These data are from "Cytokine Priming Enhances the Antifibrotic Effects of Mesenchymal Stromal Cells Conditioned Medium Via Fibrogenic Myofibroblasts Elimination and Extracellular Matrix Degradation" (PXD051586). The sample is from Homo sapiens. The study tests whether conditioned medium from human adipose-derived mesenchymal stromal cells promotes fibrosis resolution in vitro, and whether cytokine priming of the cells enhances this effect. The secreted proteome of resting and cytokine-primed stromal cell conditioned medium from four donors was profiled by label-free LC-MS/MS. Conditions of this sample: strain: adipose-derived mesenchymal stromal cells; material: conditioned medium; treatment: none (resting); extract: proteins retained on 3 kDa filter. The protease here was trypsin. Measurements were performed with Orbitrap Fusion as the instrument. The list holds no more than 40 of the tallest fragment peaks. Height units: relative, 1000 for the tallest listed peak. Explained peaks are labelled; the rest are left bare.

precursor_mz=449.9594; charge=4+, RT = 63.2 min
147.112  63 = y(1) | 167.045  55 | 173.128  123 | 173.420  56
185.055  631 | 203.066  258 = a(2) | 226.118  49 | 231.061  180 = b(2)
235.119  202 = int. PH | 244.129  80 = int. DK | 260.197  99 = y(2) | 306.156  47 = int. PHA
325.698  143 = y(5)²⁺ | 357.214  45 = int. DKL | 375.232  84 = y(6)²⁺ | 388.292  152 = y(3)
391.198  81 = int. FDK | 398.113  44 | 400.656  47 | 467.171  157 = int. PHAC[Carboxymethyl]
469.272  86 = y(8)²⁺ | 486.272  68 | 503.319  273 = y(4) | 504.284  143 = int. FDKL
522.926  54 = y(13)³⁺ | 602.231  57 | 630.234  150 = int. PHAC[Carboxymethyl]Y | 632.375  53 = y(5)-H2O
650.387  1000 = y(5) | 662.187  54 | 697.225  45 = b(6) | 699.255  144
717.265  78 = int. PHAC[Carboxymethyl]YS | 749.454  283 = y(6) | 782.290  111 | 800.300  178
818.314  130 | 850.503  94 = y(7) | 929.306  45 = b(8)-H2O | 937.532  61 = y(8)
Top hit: DDPHAC[Carboxymethyl]YSTVFDKLK (99%)
Mods: carboxymethylation on C6
Calculated monoisotopic mass: 1795.8087 Da
Mass error: -0.1 ppm
Intensity explained: 69%
Bond coverage: 10 of 14
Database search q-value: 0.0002
Source protein: Albumin (ALB, P02769)
Protein positions: 387-401
Taxon: Bos taurus
Residues the ladder does not order: P3-C6